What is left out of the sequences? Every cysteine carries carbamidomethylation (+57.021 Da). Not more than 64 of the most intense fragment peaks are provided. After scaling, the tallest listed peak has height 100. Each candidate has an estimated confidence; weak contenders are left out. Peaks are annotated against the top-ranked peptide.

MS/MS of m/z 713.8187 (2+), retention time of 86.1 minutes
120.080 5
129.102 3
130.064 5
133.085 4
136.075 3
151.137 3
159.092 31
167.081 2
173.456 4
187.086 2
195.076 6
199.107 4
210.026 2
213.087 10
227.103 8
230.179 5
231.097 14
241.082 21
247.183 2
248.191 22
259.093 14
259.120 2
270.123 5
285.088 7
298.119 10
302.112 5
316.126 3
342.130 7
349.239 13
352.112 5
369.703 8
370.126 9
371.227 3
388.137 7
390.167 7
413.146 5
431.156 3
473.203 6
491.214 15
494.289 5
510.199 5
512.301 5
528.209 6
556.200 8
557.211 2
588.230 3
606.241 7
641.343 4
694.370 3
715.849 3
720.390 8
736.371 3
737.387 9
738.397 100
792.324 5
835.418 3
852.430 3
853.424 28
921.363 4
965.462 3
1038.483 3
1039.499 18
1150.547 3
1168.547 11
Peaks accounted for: y1 +K[+4.0251] at 151.137; y2 +P at 248.191; y3 +T at 349.239; y4 +Y at 512.301; y5 +E at 641.343; y6 +P at 738.397; y6 2+ at 369.703; y7 +D at 853.424; y8 +W at 1039.499; y9 +E at 1168.547; b2 +EE at 259.093; b3 +E at 388.137; y2-H2O at 230.179; y4-H2O at 494.289; y6-H2O at 720.390; y7-H2O at 835.418; b2-H2O at 241.082; b3-H2O at 370.126; b4-H2O at 556.200; a2 at 231.097; int(TP) at 199.107; int(DP) at 213.087; int(PE) at 227.103; int(WD) at 302.112; int(DPE) at 342.130; int(PEY) at 390.167; int(EWD-H2O) at 413.146; int(EWD) at 431.156; int(PEYT) at 491.214; int(EWDP) at 528.209; immonium Y at 136.075; immonium W at 159.092
First choice: EEEWDPEYTPK[+4.0251]
P(correct): 99%
Chemical formula: C64H83[2H]4N13O24
Error: -0.7 ppm
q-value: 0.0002
Measured neutral mass: 1425.623 Da

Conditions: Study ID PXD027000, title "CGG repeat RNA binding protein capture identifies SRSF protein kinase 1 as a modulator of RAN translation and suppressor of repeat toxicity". Species: Homo sapiens. Recorded for this sample: strain: HEK293T; material: cells; extract: FLAG pull-down of PP7-tagged RNA. Enzyme: trypsin. MS/MS on Orbitrap Fusion, fragmentation by HCD.